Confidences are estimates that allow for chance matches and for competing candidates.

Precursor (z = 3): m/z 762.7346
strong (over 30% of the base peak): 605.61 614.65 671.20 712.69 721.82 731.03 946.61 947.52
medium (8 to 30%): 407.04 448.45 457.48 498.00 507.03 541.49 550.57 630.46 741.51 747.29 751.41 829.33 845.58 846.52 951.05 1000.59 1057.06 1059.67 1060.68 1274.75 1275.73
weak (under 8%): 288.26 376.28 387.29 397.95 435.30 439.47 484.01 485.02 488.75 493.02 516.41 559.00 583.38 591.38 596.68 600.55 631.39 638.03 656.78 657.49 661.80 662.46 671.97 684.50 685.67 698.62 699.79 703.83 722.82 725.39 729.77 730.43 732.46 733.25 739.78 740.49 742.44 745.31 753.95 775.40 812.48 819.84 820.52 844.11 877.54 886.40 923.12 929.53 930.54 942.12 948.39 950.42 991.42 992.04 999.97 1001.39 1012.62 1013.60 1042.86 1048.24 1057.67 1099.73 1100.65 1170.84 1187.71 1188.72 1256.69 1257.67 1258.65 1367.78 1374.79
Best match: [TMT6plex]-SEHTQTVSQLTSQNEVLR (prob. 0.99)
Mods: a TMT 6/10/11-plex tag on the N-terminus
Share of listed intensity explained: 52%
Bonds covered: 13 of 17
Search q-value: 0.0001
Taxon: Homo sapiens
Residues whose order the peaks leave open: S1-H3, S12-Q13, L17-R18
Annotated peaks: y2 = 288.26 | y3 = 387.29 | b5²⁺ = 407.04 | b6²⁺ = 457.48 | b7²⁺ = 507.03 | y4 = 516.41 | b8²⁺ = 550.57 | b3 = 583.38 | b9-H2O²⁺ = 605.61 | b9²⁺ or y16³⁺ = 614.65 | y5 = 630.46 | y5 iso1 = 631.39 | y11²⁺ = 638.03 | b10²⁺ = 671.20 | b4 = 684.50 | b4 iso1 = 685.67 | b11-H2O²⁺ = 712.69 | b11²⁺ = 721.82 | y6-H2O = 740.49 | y6-NH3 = 741.51 | y6-NH3 iso1 = 742.44 | b5 = 812.48 | b13²⁺ = 829.33 | y7 = 845.58 | y8 = 946.61 | y8 iso1 = 947.52 | b7 = 1012.62 | b7 iso1 = 1013.60 | y9 = 1059.67 | y9 iso1 = 1060.68 | b8 = 1099.73 | b8 iso1 = 1100.65 | y10 = 1187.71 | y11 = 1274.75

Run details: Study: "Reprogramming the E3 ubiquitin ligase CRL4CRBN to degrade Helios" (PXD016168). Species of origin: Homo sapiens. Recorded for this sample: run type: fraction series; strain: Jurkat; material: cells; health: T-cell acute lymphoblastic leukemia cell line; time: 4 hours; tmt channels: vehicle (DMSO) x3, ALV1 1 µM, ALV2 1 µM; fraction: 21. Digestion protease: trypsin. Instrument: Orbitrap Fusion Lumos (fragmentation by CID). MS2 resolution: low (0.5 m/z tolerance).